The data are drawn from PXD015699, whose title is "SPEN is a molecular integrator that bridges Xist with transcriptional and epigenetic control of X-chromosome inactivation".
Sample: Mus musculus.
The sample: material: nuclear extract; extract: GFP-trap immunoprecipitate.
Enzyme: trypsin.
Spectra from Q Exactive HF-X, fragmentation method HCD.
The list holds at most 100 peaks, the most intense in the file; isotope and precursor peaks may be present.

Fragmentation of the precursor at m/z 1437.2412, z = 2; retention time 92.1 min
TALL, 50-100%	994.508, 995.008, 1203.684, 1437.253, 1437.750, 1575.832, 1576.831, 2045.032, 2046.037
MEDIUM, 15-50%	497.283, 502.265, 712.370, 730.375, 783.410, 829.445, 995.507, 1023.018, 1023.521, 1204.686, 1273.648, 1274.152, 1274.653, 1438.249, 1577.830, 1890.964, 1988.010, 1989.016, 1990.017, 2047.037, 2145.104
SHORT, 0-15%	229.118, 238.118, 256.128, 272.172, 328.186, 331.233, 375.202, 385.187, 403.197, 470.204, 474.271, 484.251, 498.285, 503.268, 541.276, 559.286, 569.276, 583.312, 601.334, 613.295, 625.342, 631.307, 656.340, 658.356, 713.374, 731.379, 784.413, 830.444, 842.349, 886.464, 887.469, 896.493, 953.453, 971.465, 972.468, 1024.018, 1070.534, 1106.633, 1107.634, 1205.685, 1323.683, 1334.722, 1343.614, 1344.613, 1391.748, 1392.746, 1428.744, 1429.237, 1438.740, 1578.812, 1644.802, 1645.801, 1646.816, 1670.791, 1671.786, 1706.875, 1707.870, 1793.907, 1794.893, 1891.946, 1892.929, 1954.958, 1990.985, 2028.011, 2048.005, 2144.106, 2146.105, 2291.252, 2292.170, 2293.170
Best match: VEVPGTFVGPPSMPSGMPPLLASQPQPR
Match probability: 99%
Other contenders: n/a
Mods: none
Monoisotopic mass: 2872.4616 Da
Mass error: +2.2 ppm
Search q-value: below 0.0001
Precursor neutral mass: 2872.468 Da
Residues whose order the peaks leave open: V1-E2, P4-T6, P14-S15, P19-L20, P25-Q26, P27-R28
Peak assignments: [(1575.832, "y15"), (1203.684, "y11"), (1576.831, "y15 isotope"), (2045.032, "y20"), (994.508, "y19^2"), (2046.037, "y20 isotope"), (995.008, "y19^2 isotope"), (1204.686, "y11 isotope"), (1274.152, "y25^2 isotope"), (1988.010, "y19"), (1989.016, "y19 isotope"), (1273.648, "y25^2"), (497.283, "y4"), (2047.037, "y20 2nd isotope"), (1274.653, "y25^2 2nd isotope"), (995.507, "y19^2 2nd isotope"), (502.265, "int(PGTFV)"), (1577.830, "y15 2nd isotope"), (712.370, "y6"), (730.375, "b7"), (783.410, "y7"), (1990.017, "y19 2nd isotope"), (1023.018, "y20^2"), (1023.521, "y20^2 isotope"), (829.445, "b8"), (1890.964, "y18"), (2145.104, "y21 isotope"), (2144.106, "y21"), (403.197, "int(PGTF)"), (1205.685, "y11 2nd isotope"), (272.172, "y2"), (1706.875, "y16"), (886.464, "b9"), (896.493, "y8"), (559.286, "int(PGTFVG)"), (1391.748, "y13"), (1024.018, "y20^2 2nd isotope"), (1707.870, "y16 isotope"), (229.118, "b2"), (2146.105, "y21 2nd isotope"), (256.128, "int(PGT)"), (713.374, "y6 isotope"), (625.342, "y5"), (731.379, "b7 isotope"), (1106.633, "y10"), (238.118, "int(PGT-H2O)"), (784.413, "y7 isotope"), (1334.722, "y12"), (470.204, "int(PSGMP)"), (1392.746, "y13 isotope"), (503.268, "int(PGTFV) isotope"), (583.312, "b6"), (498.285, "y4 isotope"), (830.444, "b8 isotope"), (1670.791, "b17"), (1671.786, "b17 isotope"), (887.469, "b9 isotope"), (1793.907, "y17"), (1107.634, "y10 isotope"), (2028.011, "y20-NH3"), (328.186, "b3")]